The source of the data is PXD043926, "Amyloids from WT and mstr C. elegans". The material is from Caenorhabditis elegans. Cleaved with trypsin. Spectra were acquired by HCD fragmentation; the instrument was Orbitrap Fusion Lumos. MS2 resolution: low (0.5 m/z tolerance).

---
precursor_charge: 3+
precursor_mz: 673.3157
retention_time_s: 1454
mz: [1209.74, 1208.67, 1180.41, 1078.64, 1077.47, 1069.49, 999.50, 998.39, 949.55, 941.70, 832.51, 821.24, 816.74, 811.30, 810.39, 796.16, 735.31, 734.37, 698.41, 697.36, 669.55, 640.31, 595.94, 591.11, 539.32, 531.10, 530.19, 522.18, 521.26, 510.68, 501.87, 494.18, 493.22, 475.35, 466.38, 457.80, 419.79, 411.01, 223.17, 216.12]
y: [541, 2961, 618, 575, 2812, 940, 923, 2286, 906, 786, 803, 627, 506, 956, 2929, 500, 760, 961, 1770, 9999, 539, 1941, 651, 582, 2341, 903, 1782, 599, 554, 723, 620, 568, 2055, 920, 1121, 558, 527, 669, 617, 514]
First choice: SGTNRFASQAGMIGFGTC(+57.02)R
Chance of being right: 0.99
Also possible: none
Calculated mass: 2016.9258 Da; Precursor error: -0.3 ppm; Intensity explained: 81%; Backbone bonds with an ion: 8 of 18; Species: Caenorhabditis elegans; Precursor neutral mass: 2016.925 Da; Order not fixed by the main ion series: S1-A7, S8-Q9, G16-R19
Annotated peaks:
mz,ion
466.38,b9-H2O++
475.35,b9++
493.22,y4
494.18,y4 isotope
501.87,b10-H2O++
510.68,b10++
530.19,b11-H2O++
539.32,b11++
595.94,b12-H2O++
640.31,y5
669.55,y13-H2O++
697.36,y6
698.41,y6 isotope
734.37,b7
810.39,y7
811.30,y7 isotope
949.55,b9
998.39,y9
999.50,y9 isotope
1069.49,y10
1077.47,b11
1078.64,b11 isotope
1208.67,b12
1209.74,b12 isotope